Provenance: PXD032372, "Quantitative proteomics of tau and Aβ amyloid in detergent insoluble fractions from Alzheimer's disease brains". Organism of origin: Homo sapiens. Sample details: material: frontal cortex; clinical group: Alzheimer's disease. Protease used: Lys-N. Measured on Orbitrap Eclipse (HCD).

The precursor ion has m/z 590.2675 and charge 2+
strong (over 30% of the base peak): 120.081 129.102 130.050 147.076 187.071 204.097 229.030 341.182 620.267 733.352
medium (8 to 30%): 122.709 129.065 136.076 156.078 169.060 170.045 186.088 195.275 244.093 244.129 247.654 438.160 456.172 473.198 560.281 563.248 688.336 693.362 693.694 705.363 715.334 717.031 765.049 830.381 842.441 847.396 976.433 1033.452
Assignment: KDNDFINEGQ
Confidence: uncertain, 50%
Also possible: KDNDFLNEGQ [uncertain, 50%]
What each peak is, assuming the first:
120.081 → imm. F
129.065 → y1-H2O+
130.050 → y1-NH3+
147.076 → y1+
186.088 → y2-H2O+
187.071 → y2-NH3+
204.097 → y2+
244.093 → int NE
244.129 → b2+
456.172 → b4-NH3+
473.198 → b4+
620.267 → b5+
715.334 → b6-H2O+
733.352 → b6+
847.396 → b7+
976.433 → b8+
1033.452 → b9+